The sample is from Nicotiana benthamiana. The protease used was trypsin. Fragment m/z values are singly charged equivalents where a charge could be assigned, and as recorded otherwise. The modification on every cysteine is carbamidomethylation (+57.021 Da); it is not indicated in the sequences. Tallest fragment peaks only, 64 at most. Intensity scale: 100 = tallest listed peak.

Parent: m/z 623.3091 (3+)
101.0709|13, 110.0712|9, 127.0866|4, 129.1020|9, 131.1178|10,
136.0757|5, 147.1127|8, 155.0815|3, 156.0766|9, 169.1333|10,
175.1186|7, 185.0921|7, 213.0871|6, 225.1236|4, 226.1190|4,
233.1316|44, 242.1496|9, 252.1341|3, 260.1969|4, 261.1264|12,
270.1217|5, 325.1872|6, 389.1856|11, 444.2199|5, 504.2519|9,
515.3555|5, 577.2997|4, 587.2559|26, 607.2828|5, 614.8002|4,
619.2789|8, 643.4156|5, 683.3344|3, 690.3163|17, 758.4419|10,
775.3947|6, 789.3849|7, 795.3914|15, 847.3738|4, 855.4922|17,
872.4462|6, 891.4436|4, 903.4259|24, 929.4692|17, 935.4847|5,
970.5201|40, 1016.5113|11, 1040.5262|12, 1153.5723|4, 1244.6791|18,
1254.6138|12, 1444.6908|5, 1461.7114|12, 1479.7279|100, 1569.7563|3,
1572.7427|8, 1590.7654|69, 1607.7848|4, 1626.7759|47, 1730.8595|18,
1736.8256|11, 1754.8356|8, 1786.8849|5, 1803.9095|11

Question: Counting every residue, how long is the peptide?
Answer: The peptide has 17 residues.

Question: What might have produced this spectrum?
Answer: M(ox)IQPQTHLNVADNSGAR - high, 99%

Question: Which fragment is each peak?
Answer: 101.0709 = immonium Q, 110.0712 = immonium H, 175.1186 = y(1), 226.1190 = QP internal, 233.1316 = a(2), 242.1496 = IQ internal, 261.1264 = b(2), 325.1872 = b(3)-CH4SO, 389.1856 = b(3), 504.2519 = y(5), 619.2789 = y(6), 683.3344 = y(13)-NH3++, 690.3163 = y(7), 789.3849 = y(8), 795.3914 = y(15)-H2O++, 903.4259 = y(9), 1016.5113 = y(10), 1153.5723 = y(11), 1254.6138 = y(12), 1461.7114 = y(14)-H2O, 1479.7279 = y(14), 1590.7654 = y(15)-NH3, 1607.7848 = y(15)

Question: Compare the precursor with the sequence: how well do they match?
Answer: Calculated m/z 623.3075 implies an error of +2.6 ppm.